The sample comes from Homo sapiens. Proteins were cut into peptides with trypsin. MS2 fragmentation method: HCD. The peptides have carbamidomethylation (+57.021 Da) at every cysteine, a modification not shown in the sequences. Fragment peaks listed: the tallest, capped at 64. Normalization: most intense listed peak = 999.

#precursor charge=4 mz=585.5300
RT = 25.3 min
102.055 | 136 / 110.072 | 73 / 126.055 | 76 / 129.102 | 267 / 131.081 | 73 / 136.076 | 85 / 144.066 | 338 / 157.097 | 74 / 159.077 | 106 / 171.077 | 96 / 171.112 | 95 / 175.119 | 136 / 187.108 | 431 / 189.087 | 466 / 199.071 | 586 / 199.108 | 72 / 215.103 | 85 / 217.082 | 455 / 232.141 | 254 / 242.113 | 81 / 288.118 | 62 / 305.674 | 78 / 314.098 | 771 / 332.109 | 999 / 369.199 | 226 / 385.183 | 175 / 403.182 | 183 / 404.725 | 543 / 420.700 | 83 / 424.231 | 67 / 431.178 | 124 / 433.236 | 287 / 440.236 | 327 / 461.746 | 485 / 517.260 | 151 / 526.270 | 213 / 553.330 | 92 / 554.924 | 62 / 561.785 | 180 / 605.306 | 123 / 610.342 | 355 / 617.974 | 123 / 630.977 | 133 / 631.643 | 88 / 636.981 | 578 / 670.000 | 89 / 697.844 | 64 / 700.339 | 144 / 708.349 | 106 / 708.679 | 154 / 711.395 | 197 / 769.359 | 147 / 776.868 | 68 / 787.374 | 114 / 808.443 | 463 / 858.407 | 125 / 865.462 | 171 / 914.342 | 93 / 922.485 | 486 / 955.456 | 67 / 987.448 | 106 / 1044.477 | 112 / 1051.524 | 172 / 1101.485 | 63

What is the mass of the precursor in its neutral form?
Subtract 1.00728 from the m/z and multiply the result by 4: 2338.091 Da.

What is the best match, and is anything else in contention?
DTDVGGGGKGTGGASAEGGPTGLAHGR (prob. 0.99)

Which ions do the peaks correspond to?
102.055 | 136 [Imm-E] / 110.072 | 73 [Imm-H] / 126.055 | 76 [unassigned] / 129.102 | 267 [internal VG-CO] / 131.081 | 73 [internal GT-CO] / 136.076 | 85 [unassigned] / 144.066 | 338 [unassigned] / 157.097 | 74 [internal VG] / 159.077 | 106 [internal GT] / 171.077 | 96 [unassigned] / 171.112 | 95 [internal GL] / 175.119 | 136 [y1] / 187.108 | 431 [internal DV-CO] / 189.087 | 466 [a2] / 199.071 | 586 [b2-H2O] / 199.108 | 72 [internal PT] / 215.103 | 85 [internal DV] / 217.082 | 455 [b2] / 232.141 | 254 [y2] / 242.113 | 81 [unassigned] / 288.118 | 62 [internal SAE] / 305.674 | 78 [y6²⁺] / 314.098 | 771 [b3-H2O] / 332.109 | 999 [b3] / 369.199 | 226 [y3] / 385.183 | 175 [b9-H2O²⁺] / 403.182 | 183 [a4] / 404.725 | 543 [y8²⁺] / 420.700 | 83 [unassigned] / 424.231 | 67 [y9-H2O²⁺] / 431.178 | 124 [b4] / 433.236 | 287 [y9²⁺] / 440.236 | 327 [y4] / 461.746 | 485 [y10²⁺] / 517.260 | 151 [y11-H2O²⁺] / 526.270 | 213 [y11²⁺] / 553.330 | 92 [unassigned] / 554.924 | 62 [unassigned] / 561.785 | 180 [y12²⁺] / 605.306 | 123 [y13²⁺] / 610.342 | 355 [y6] / 617.974 | 123 [y22³⁺] / 630.977 | 133 [unassigned] / 631.643 | 88 [unassigned] / 636.981 | 578 [y23³⁺] / 670.000 | 89 [y24³⁺] / 697.844 | 64 [y16²⁺] / 700.339 | 144 [unassigned] / 708.349 | 106 [y25³⁺] / 708.679 | 154 [y25³⁺ M+1] / 711.395 | 197 [y7] / 769.359 | 147 [unassigned] / 776.868 | 68 [y18²⁺] / 787.374 | 114 [unassigned] / 808.443 | 463 [y8] / 858.407 | 125 [unassigned] / 865.462 | 171 [y9] / 914.342 | 93 [unassigned] / 922.485 | 486 [y10] / 955.456 | 67 [unassigned] / 987.448 | 106 [unassigned] / 1044.477 | 112 [unassigned] / 1051.524 | 172 [y11] / 1101.485 | 63 [unassigned]

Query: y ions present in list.
y1, y2, y3, y4, y6, y7, y8, y9, y10, y11, y12, y13, y16, y18, y22, y23, y24 and y25.

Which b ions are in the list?
b2, b3 and b4.

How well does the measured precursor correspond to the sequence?
The m/z calculates to 585.5297, so the error is +0.5 ppm.

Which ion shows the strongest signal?
m/z 332.109 corresponds to b3, i.e. the first 3 residues (DTD), charge 1+.